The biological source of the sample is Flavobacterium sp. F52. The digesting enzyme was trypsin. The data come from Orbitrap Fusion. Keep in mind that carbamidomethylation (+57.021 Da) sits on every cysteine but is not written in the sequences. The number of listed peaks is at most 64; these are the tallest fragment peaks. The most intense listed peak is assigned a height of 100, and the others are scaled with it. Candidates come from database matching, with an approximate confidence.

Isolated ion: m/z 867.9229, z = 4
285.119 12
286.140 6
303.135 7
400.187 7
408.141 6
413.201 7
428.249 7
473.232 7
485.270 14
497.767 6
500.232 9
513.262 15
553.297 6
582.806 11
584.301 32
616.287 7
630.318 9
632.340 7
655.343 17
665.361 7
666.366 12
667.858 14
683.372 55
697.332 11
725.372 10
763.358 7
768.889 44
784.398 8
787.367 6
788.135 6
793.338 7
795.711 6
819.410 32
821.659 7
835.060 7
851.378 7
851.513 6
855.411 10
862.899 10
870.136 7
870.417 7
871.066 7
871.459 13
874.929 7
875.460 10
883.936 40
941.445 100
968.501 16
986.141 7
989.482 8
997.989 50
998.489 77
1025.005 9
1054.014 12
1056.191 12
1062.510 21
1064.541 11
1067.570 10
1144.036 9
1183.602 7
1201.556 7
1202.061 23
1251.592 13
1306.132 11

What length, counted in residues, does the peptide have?
It has 32 residues.

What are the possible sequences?
STNPIAVGDIVDYELDETSDAVTGTIHTIHER
Certainty: very high

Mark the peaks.
941.445,y17^2
998.489,y18^2 13C
683.372,b7
997.989,y18^2
768.889,y14^2
883.936,y16^2
819.410,y15^2
584.301,b6
1062.510,y19^2
655.343,y5
968.501,b10
513.262,b5
485.270,a5
667.858,y12^2
1056.191,y29^3
285.119,b3-18
582.806,y10^2
725.372,y13^2
855.411,b9
1067.570,b11
1144.036,y20^2
989.482,y18-17^2
1201.556,y21^2
665.361,b7-18
400.187,b4
874.929,y16-18^2
986.141,y27^3
632.340,y11^2
408.141,int(DYE)
553.297,int(PIAVGD)
286.140,int(GDI)

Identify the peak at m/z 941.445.
The peak at m/z 941.445 is the ion y17^2, which here means the last 17 residues (DETSDAVTGTIHTIHER), charge 2+.

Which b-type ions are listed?
b4, b5, b6, b7, b9, b10 and b11.

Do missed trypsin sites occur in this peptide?
Missed cleavages: none.

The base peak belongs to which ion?
m/z 941.445 is due to y17^2, that is, the last 17 residues (DETSDAVTGTIHTIHER), charge 2+.